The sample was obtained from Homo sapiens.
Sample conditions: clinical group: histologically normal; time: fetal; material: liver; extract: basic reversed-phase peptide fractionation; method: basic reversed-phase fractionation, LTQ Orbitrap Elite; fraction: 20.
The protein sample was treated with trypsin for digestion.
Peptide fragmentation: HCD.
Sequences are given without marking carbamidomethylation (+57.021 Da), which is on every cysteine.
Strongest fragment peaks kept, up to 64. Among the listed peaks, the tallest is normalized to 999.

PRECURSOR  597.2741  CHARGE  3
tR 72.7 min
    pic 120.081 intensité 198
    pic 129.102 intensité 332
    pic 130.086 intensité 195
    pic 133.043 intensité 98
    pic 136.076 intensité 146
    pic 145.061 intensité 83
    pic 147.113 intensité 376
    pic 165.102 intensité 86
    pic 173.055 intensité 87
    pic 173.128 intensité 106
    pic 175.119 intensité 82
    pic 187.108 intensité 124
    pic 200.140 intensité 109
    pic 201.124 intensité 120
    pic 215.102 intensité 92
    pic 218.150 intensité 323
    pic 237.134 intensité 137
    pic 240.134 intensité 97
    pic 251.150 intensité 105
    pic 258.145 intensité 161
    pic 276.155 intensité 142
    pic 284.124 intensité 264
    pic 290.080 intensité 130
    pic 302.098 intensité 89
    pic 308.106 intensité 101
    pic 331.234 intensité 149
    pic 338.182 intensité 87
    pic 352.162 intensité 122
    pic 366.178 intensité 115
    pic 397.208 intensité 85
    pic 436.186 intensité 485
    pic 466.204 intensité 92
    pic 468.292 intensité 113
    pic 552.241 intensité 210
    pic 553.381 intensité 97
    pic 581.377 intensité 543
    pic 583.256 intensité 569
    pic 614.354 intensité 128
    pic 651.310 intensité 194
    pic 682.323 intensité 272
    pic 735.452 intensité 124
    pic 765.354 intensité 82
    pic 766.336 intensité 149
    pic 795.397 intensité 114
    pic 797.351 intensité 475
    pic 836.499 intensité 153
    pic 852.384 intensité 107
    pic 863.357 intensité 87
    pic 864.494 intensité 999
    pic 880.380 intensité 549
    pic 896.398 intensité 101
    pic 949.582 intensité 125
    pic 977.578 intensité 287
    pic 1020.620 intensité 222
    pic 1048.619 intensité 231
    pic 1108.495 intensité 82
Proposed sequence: N(deam)GEIHVDNIDVFCEK
Confidence: firm, 99%
Theoretical neutral mass: 1788.7989 Da
Matched intensity: 53%
Bond coverage: 12 of 14
Protein match: Probable imidazolonepropionase (AMDHD1, Q96NU7)
Position in protein: 221-235
Taxon: Homo sapiens
Precursor neutral mass: 1788.800 Da
Marked peaks: y1+ (147.113); y2+ (276.155); y3+ (436.186); y4+ (583.256); y5+ (682.323); y6+ (797.351); b2+ (173.055); b3+ (302.098); b5+ (552.241); b6+ (651.310); b7+ (766.336); b8+ (880.380); b10+ (1108.495); y1-H2O+ (129.102); y1-NH3+ (130.086); y2-H2O+ (258.145); b8-NH3+ (863.357); a2+ (145.061); a8+ (852.384); internal VD-CO (187.108); internal VD (215.102); internal HV (237.134); internal IH (251.150); internal CE (290.080); internal FC (308.106); internal HVD (352.162); internal HVDN (466.204); F immonium (120.081); C(cam) immonium (133.043)